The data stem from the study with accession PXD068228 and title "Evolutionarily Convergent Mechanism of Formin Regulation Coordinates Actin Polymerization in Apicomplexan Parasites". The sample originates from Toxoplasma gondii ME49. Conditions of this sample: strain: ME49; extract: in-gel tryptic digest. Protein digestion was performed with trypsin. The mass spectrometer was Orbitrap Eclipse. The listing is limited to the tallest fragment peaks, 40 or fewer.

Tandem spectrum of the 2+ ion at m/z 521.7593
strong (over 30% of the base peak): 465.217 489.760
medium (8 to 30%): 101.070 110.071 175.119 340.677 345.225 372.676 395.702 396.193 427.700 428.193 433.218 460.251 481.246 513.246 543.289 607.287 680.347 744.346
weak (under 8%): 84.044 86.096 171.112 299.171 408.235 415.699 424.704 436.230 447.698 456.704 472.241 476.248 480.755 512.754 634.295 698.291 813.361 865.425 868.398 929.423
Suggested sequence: LGQHM[Oxidation]DAVR
Confidence in the match: near certain
PTMs: oxidation on M5
Formula: C42H71N15O14S
Mass error: +1.4 ppm
Explained intensity: 87%
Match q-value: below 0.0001
Source protein: Small ubiquitin family modifier, putative (TGME49_266460, A0A125YUS8)
Organism: Toxoplasma gondii
Order taken from the database: A7-V8
Explained peaks:
precursor-CH4SO++ 489.76
y8++ 465.22
y6++ 372.68
y6-CH4SO+ 680.35
y5-CH4SO+ 543.29
y8-CH4SO++ 433.22
y6+ 744.35
y6-CH4SO++ 340.68
y5+ 607.29
y7-H2O++ 427.70
y3+ 345.23
y1+ 175.12
y7-NH3++ 428.19
y4+ 460.25
immonium Q 101.07
immonium H 110.07
precursor-NH3++ 513.25
a4+ 408.24
immonium L/I 86.10
precursor-H2O++ 512.75
b4+ 436.23
b3+ 299.17
b2+ 171.11
y8-CH4SO+ 865.43
b6+ 698.29
y8+ 929.42
immonium Q-NH3 84.04
y8-NH3++ 456.70
b8+ 868.40
b6-CH4SO+ 634.30